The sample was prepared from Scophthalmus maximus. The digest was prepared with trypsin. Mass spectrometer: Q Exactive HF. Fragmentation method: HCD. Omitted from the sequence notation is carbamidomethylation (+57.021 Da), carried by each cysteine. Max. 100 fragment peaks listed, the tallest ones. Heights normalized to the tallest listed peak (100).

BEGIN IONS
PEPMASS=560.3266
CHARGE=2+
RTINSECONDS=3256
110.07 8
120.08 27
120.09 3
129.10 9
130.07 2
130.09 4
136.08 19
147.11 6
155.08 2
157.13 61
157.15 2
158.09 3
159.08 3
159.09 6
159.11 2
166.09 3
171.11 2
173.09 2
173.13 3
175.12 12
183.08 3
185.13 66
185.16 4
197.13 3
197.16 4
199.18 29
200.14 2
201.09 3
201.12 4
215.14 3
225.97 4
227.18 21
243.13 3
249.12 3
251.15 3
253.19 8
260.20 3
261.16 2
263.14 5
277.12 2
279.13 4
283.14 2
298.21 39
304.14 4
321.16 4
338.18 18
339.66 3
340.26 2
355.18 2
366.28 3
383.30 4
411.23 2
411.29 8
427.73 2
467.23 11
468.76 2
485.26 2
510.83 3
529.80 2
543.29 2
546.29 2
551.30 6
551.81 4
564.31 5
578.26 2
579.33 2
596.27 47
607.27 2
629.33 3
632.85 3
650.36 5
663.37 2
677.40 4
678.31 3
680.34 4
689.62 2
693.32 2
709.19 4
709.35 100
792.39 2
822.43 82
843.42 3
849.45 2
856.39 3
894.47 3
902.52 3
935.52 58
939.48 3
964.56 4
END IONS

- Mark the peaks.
  175.12 [y1] | 338.18 [y2] | 467.23 [y3] | 596.27 [y4] | 709.35 [y5] | 355.18 [y5 2+] | 822.43 [y6] | 935.52 [y7] | 185.13 [b2] | 298.21 [b3] | 411.29 [b4] | 158.09 [y1-NH3] | 321.16 [y2-NH3] | 578.26 [y4-H2O] | 157.13 [a2] | 383.30 [a4] | 551.81 [parent-NH3 2+] | 199.18 [internal LL-CO] | 215.14 [internal LE-CO] | 227.18 [internal LL] | 243.13 [internal LE] | 340.26 [internal LLL] | 485.26 [internal LLEE] | 136.08 [imm Y]

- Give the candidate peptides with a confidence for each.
  ALLLLEEYR (very high)

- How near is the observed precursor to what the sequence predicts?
  A theoretical m/z of 560.3241 puts the error at +4.5 ppm.

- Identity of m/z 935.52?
  The ion y7 gives the peak at m/z 935.52; it corresponds to the last 7 residues (LLLEEYR), charge 1+.

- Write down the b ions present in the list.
  b2, b3 and b4.